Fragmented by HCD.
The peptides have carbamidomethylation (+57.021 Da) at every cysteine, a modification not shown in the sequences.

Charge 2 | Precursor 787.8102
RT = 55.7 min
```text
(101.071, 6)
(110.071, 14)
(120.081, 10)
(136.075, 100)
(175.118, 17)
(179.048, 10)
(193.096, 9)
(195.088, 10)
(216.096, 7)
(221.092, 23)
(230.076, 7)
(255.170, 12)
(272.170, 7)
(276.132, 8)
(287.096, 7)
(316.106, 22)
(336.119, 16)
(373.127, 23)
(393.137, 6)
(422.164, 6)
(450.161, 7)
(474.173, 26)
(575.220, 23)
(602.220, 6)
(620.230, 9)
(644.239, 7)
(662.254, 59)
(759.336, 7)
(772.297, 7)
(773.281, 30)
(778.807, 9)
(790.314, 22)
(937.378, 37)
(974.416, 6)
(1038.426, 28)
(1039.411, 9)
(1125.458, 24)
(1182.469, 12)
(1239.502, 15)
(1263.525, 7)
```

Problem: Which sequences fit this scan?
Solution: YGDGGSTFQSTTGHC (0.99)

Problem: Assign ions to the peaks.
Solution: 101.071 imm(Q), 110.071 imm(H), 120.081 imm(F), 136.075 imm(Y), 179.048 y1, 193.096 a2, 195.088 GH internal, 216.096 QS internal, 221.092 b2, 230.076 GDG internal, 276.132 FQ internal, 287.096 GDGG internal, 316.106 y2, 336.119 b3, 373.127 y3, 393.137 b4, 422.164 a5, 450.161 b5, 474.173 y4, 575.220 y5, 620.230 b7-H2O, 644.239 y6-H2O, 662.254 y6, 772.297 y7-H2O, 773.281 y7-NH3, 778.807 prec-H2O 2+, 790.314 y7, 937.378 y8, 1038.426 y9, 1125.458 y10, 1182.469 y11, 1239.502 y12

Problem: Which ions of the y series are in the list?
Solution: y1, y2, y3, y4, y5, y6, y7, y8, y9, y10, y11 and y12.

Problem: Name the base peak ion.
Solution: Ion: imm(Y). m/z: 136.075. Corresponds to the immonium ion of tyrosine.